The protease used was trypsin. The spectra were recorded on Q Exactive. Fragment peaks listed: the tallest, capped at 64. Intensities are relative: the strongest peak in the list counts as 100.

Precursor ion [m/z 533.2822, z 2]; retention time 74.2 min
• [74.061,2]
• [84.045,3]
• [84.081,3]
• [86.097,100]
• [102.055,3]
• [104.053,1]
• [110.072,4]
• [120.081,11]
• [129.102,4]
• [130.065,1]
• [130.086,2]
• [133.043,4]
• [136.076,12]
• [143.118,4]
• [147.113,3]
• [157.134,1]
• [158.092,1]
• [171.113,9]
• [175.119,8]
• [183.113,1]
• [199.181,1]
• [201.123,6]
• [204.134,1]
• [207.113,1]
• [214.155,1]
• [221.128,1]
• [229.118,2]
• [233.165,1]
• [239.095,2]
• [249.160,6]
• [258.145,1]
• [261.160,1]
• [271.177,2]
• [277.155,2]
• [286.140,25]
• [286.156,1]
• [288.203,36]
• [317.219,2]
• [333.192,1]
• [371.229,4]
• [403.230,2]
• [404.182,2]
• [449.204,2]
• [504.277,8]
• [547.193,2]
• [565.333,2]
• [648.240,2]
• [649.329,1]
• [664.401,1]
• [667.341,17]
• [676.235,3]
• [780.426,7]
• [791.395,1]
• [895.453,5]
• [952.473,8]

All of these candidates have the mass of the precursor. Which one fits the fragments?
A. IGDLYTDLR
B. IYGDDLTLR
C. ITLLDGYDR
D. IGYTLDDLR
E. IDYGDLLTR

A, peptide IGDLYTDLR. Matched b and y ions per candidate: 10 for A, 5 for B, 2 for C, 6 for D and 4 for E.

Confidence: near certain, 99%
Peaks accounted for: 175.119 (y1) | 288.203 (y2) | 403.230 (y3) | 504.277 (y4) | 667.341 (y5) | 780.426 (y6) | 895.453 (y7) | 952.473 (y8) | 171.113 (b2) | 286.140 (b3) | 158.092 (y1-NH3) | 271.177 (y2-NH3) | 649.329 (y5-H2O) | 143.118 (a2) | 258.145 (a3) | 201.123 (internal-DL-CO) | 229.118 (internal-DL) | 249.160 (internal-LY-CO) | 277.155 (internal-LY) | 449.204 (internal-GDLY) | 74.061 (immonium T) | 86.097 (immonium L/I) | 136.076 (immonium Y)